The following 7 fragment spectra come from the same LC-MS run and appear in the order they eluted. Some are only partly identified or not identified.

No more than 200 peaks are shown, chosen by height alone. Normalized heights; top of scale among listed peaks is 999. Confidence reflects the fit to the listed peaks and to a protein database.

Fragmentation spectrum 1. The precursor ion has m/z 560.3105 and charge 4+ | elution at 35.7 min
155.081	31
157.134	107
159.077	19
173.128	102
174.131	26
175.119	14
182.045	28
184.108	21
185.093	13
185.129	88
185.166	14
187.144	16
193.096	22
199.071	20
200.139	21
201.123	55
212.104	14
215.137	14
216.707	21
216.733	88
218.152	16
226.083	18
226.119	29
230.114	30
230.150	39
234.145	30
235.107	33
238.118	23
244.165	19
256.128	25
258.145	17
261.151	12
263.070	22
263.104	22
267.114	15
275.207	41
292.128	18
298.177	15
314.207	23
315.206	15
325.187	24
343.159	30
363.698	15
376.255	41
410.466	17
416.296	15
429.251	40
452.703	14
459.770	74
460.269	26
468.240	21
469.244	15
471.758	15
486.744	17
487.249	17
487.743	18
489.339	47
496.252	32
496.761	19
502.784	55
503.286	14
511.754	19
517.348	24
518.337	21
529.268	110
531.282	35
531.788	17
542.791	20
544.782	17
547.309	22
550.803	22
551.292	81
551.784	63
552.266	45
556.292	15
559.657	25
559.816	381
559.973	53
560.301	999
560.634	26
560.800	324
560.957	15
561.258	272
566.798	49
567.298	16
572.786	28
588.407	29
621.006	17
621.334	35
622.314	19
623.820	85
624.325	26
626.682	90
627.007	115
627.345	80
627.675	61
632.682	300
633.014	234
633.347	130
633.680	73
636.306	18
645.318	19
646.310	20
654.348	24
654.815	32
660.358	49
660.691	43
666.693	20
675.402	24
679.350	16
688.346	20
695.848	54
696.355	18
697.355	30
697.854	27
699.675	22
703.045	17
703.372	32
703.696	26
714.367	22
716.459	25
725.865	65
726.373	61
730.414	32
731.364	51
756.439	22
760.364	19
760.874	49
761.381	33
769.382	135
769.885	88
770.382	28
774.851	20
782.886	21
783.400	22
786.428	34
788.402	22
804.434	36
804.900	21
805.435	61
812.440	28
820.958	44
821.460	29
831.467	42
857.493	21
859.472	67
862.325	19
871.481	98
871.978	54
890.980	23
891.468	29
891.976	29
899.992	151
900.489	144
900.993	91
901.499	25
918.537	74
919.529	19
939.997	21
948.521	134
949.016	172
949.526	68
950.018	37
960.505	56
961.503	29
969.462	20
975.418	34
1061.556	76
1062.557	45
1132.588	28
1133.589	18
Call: IAGTPGTGGRLSPENNQVLTKK (prob. 90%)
Explained peaks:
157.13  a2+
185.13  b2+
212.10  internal AGT-H2O
230.11  internal AGT
238.12  internal GTP-H2O
256.13  internal GTP
275.21  y2+
298.18  internal LSP
314.21  internal VLT
325.19  b4-H2O+
376.26  y3+
489.34  y4+
588.41  y5+
632.68  y18+++
633.01  y18+++ isotope
633.35  y18+++ 2nd isotope
633.68  y18+++ 3rd isotope
812.44  y15-NH3++
820.96  y15++
821.46  y15++ isotope
871.48  y16++
871.98  y16++ isotope
890.98  y17-H2O++
899.99  y17++
900.49  y17++ isotope
900.99  y17++ 2nd isotope
901.50  y17++ 3rd isotope
940.00  y18-NH3++
948.52  y18++
949.02  y18++ isotope
949.53  y18++ 2nd isotope

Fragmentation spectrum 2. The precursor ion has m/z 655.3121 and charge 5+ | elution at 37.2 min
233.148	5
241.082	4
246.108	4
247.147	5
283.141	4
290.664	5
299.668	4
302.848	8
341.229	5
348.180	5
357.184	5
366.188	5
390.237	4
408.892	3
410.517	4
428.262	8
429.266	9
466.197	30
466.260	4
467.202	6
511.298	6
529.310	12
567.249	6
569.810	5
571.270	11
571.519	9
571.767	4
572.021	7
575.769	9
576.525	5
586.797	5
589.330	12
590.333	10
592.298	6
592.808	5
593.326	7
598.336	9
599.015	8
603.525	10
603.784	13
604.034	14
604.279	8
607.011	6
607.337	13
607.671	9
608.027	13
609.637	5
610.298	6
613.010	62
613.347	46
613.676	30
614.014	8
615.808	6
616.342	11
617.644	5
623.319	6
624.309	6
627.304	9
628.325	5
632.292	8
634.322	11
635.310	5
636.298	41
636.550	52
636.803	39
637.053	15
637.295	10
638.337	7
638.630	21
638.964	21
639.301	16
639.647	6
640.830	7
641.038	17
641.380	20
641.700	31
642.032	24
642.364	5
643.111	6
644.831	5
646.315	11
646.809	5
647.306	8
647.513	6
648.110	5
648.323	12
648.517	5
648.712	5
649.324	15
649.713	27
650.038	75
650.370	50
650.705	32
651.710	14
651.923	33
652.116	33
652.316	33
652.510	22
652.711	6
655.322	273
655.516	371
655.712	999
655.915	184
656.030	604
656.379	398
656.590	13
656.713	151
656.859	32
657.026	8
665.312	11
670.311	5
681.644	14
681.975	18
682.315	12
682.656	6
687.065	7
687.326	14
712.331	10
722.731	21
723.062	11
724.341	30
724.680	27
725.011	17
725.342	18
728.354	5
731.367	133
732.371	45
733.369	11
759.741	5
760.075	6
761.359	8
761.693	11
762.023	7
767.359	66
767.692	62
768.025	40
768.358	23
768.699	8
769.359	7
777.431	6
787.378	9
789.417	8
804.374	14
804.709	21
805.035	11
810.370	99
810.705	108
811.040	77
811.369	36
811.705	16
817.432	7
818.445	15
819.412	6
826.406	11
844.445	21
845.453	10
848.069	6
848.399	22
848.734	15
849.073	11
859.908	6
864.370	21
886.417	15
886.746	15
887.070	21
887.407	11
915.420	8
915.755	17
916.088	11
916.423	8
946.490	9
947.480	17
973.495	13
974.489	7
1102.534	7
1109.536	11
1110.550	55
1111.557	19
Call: no reliable match

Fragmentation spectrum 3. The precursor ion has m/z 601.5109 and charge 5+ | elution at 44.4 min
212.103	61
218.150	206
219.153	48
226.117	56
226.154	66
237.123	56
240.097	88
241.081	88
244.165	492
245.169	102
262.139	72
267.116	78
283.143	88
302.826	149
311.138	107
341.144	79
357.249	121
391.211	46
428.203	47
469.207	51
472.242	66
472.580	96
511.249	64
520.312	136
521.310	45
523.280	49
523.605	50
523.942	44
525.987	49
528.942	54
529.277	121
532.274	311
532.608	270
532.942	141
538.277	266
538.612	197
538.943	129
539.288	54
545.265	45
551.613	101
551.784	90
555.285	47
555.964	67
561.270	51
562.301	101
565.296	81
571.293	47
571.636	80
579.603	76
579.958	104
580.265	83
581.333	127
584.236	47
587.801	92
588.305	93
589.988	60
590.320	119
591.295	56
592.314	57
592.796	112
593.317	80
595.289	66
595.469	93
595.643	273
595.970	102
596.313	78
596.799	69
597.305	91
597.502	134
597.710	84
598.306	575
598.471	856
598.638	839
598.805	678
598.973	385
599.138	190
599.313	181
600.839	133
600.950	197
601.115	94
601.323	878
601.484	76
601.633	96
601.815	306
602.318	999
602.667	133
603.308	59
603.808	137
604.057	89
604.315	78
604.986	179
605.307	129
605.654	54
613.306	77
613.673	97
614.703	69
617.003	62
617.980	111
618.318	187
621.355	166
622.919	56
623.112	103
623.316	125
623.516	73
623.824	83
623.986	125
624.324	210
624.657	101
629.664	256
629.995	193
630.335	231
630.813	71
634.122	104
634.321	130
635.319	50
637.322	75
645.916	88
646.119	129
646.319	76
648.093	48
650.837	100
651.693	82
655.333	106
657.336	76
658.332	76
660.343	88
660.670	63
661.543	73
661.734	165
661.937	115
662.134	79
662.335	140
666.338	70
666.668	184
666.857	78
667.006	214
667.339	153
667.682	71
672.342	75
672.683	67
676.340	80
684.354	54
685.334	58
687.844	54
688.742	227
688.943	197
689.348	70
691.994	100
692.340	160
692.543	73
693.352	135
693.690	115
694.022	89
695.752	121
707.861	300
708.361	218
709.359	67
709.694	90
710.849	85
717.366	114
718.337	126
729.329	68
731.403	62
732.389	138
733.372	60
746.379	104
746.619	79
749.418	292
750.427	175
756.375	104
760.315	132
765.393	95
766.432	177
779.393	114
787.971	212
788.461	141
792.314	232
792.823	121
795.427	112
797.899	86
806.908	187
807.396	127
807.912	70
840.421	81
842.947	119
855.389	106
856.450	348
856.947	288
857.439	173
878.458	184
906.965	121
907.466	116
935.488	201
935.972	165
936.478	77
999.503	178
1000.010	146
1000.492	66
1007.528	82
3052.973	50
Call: SSSRIFLSERHNPTVTGQQEQTYLPK (prob. 99%)
Explained peaks:
226.15  y2-H2O+
244.17  y2+
245.17  y2+ isotope
357.25  y3+
472.24  b12+++
472.58  b12+++ isotope
520.31  y4+
521.31  y4+ isotope
538.28  b14+++
538.61  b14+++ isotope
538.94  b14+++ 2nd isotope
571.29  b15+++
587.80  y10-NH3++
588.31  y10-NH3++ isotope
596.31  y10++
604.99  b16+++
621.36  y5+
623.99  b17+++
624.32  b17+++ isotope
624.66  b17+++ 2nd isotope
650.84  b11++
660.34  b6-H2O+
666.34  y17+++
666.67  b18+++
667.01  b18+++ isotope
667.34  b18+++ 2nd isotope
687.84  y12-NH3++
707.86  b12++
708.36  b12++ isotope
731.40  y6-H2O+
732.39  y6-NH3+
749.42  y6+
750.43  y6+ isotope
756.38  b13++
795.43  y14++
797.90  b14-H2O++
806.91  b14++
856.45  b15++
856.95  b15++ isotope
878.46  b8+
906.97  b16++
907.47  b16++ isotope
935.49  b17++
999.50  b18++
1000.01  b18++ isotope
1007.53  b9+

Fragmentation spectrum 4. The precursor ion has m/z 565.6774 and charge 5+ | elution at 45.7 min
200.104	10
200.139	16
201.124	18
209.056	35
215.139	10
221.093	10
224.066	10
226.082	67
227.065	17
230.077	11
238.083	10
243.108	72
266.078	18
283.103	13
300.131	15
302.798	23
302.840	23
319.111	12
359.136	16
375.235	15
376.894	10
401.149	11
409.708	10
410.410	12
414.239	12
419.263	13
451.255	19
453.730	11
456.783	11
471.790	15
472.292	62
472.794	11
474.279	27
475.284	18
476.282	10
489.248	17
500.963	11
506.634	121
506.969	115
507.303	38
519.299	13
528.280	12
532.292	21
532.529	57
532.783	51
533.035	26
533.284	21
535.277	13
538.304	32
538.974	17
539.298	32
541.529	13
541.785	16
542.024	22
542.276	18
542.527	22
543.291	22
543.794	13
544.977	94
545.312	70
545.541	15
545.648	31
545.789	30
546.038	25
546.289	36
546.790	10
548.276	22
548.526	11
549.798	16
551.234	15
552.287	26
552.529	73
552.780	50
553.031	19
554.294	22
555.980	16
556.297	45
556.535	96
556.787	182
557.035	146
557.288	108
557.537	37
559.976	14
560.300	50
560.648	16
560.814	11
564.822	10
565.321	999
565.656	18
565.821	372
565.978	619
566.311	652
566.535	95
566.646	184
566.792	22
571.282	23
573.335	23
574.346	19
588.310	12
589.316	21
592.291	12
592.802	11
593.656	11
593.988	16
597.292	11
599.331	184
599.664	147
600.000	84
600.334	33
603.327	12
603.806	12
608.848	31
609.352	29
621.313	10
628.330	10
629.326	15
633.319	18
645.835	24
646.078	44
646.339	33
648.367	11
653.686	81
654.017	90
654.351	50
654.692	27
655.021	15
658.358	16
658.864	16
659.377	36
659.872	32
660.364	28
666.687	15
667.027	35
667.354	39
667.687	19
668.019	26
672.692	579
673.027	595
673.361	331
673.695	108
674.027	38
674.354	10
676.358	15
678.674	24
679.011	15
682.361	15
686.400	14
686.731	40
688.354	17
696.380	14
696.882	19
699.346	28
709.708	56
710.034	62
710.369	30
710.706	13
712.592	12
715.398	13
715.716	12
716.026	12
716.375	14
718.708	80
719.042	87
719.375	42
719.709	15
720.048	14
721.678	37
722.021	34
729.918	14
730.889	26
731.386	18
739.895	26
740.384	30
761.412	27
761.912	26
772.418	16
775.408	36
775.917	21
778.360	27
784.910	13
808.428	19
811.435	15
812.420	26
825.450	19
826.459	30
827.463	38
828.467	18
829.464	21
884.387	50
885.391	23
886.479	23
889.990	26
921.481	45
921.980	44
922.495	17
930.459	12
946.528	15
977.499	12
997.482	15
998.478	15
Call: not identified

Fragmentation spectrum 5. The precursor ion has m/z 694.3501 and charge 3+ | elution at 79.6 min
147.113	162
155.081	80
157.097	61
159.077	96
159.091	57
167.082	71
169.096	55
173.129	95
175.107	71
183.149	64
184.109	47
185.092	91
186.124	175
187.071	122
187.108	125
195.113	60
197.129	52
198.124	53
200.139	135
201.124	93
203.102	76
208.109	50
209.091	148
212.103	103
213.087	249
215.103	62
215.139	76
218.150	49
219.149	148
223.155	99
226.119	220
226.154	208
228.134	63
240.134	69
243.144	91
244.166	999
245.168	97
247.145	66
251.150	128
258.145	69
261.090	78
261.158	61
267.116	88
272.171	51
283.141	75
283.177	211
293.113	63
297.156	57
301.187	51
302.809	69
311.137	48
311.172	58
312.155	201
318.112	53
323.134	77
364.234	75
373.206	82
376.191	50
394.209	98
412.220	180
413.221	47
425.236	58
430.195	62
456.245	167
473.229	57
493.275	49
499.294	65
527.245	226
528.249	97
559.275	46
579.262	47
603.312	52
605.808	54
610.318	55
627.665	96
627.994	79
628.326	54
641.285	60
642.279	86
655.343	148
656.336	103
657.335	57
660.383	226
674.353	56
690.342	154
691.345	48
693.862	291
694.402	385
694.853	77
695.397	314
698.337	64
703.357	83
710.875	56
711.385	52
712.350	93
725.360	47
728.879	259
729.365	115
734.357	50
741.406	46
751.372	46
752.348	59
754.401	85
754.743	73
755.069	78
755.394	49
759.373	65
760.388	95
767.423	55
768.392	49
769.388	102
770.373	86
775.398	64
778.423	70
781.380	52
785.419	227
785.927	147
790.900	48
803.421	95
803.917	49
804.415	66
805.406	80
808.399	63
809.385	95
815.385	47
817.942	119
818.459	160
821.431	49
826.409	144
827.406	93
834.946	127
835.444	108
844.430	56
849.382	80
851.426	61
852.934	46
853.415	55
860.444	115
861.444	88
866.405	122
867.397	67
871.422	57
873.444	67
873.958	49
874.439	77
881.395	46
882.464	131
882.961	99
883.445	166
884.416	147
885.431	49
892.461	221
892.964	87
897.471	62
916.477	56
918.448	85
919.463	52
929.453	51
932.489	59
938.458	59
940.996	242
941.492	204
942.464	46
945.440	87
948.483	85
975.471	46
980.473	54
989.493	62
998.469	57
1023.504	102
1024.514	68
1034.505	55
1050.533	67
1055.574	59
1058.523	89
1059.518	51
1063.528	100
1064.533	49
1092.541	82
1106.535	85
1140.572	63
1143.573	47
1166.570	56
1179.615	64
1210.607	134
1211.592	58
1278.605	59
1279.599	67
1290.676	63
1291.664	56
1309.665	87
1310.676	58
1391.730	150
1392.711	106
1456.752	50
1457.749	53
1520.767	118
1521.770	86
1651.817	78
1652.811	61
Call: ADMETLQRIYGISFPDPK (prob. 99%)
Explained peaks:
147.11  y1+
159.08  a2+
187.07  b2+
226.15  y2-H2O+
240.13  internal GIS-H2O
244.17  y2+
245.17  y2+ isotope
258.15  internal GIS
318.11  b3+
456.25  y4+
473.23  b8++
499.29  internal TLQR
603.31  y5+
690.34  y6+
691.35  y6+ isotope
710.88  y12++
767.42  y13++
785.42  y7-H2O+
803.42  y7+
817.94  y14++
852.93  b15-H2O++
853.42  b15-NH3++
860.44  y8+
861.44  y8+ isotope
873.44  y15-H2O++
873.96  y15-NH3++
882.46  y15++
882.96  y15++ isotope
945.44  b8+
1023.50  y9+
1024.51  y9+ isotope
1058.52  b9+
1059.52  b9+ isotope
1278.61  b11+
1279.60  b11+ isotope

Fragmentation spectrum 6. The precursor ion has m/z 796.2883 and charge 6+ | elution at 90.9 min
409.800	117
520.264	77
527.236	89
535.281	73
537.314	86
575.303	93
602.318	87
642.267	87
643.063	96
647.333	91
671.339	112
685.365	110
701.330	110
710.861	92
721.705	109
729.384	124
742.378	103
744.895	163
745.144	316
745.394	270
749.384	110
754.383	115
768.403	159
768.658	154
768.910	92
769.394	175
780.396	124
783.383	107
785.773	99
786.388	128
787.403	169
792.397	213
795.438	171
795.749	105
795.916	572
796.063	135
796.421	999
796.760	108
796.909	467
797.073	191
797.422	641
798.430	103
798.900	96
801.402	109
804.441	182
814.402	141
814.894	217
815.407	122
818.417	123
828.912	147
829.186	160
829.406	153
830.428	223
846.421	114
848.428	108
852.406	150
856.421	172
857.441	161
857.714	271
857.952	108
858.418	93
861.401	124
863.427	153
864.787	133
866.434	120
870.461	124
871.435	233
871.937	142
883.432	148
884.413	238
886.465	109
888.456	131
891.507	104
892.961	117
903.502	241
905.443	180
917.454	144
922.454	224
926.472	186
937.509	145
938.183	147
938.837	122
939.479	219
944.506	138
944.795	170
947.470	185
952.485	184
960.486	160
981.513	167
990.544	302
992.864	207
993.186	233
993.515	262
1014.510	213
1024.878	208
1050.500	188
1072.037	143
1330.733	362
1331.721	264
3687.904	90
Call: unassigned

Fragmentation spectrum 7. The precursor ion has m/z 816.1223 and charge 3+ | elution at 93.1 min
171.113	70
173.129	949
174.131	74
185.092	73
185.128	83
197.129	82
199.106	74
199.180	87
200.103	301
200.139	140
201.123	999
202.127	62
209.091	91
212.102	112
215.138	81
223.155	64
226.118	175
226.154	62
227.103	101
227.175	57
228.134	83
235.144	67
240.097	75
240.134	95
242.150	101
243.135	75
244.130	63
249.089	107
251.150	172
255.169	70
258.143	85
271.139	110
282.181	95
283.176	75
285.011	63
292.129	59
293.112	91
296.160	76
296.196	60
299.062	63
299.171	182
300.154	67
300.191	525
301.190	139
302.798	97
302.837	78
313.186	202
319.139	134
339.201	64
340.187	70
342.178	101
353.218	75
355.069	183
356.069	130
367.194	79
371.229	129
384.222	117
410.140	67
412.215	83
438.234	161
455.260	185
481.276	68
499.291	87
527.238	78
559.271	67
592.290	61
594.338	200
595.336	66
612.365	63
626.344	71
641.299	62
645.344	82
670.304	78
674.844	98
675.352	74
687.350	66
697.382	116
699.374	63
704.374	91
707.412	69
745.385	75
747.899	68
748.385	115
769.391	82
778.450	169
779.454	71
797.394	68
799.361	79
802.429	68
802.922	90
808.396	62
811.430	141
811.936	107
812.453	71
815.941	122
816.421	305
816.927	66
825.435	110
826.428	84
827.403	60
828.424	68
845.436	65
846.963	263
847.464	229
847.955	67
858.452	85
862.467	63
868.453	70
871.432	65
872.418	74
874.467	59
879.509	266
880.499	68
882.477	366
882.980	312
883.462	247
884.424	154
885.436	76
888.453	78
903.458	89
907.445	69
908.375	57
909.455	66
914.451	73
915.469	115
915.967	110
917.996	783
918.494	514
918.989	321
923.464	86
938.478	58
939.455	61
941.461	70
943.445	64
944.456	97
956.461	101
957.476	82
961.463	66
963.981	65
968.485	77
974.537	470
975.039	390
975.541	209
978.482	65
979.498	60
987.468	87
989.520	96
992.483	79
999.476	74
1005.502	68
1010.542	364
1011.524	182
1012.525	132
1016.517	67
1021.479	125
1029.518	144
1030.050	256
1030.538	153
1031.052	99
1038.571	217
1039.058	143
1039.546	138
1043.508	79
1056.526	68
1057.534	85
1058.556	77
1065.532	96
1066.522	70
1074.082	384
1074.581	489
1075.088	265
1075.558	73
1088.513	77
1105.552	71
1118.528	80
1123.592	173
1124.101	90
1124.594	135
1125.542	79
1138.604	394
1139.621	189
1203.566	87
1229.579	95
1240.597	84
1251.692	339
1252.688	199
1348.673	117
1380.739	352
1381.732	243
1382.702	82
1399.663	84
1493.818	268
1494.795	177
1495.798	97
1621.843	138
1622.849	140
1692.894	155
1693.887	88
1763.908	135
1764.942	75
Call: SLVAQLAAAQLELQMTALRYQK (prob. 99%)
Explained peaks:
171.11  internal VA
173.13  a2+
174.13  a2+ isotope
185.13  internal LA
200.10  internal AQ
201.12  b2+
202.13  b2+ isotope
215.14  internal LE-CO
242.15  internal QL
243.14  internal LE
258.14  y2-NH3+
271.14  internal AAQ
282.18  b3-H2O+
292.13  internal YQ
299.17  internal VAQ
300.19  b3+
313.19  internal AQL
342.18  internal AAAQ
353.22  b4-H2O+
371.23  b4+
384.22  internal AQLA
438.23  y3+
481.28  b5-H2O+
499.29  b5+
594.34  y4+
612.37  b6+
626.34  y10++
707.41  y5+
778.45  y6+
779.45  y6+ isotope
802.43  y13-H2O++
802.92  y13-NH3++
811.43  y13++
811.94  y13++ isotope
846.96  y14++
847.46  y14++ isotope
862.47  y7-NH3+
879.51  y7+
882.48  y15++
882.98  y15++ isotope
918.00  y16++
918.49  y16++ isotope
918.99  y16++ 2nd isotope
974.54  y17++
975.04  y17++ isotope
975.54  y17++ 2nd isotope
1010.54  y8+
1030.05  y18-NH3++
1038.57  y18++
1074.08  y19++
1074.58  y19++ isotope
1075.09  y19++ 2nd isotope
1138.60  y9+
1251.69  y10+
1252.69  y10+ isotope
1380.74  y11+
1381.73  y11+ isotope
1493.82  y12+
1621.84  y13+
1622.85  y13+ isotope
1692.89  y14+
1693.89  y14+ isotope

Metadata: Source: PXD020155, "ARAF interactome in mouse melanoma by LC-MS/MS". The sample was prepared from Mus musculus. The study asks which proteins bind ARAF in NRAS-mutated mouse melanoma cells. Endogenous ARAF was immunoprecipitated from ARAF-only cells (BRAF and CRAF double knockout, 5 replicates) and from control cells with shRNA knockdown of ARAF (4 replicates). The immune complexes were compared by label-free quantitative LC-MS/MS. Conditions of this sample: strain: NRAS-mutated mouse melanoma cells; material: cultured melanoma cells; medium: HAM F-12 with 10% fetal bovine serum; extract: anti-ARAF immunoprecipitation, on-bead tryptic digest. Proteolysis was carried out with trypsin. Spectra from Q Exactive HF-X, fragmentation method HCD.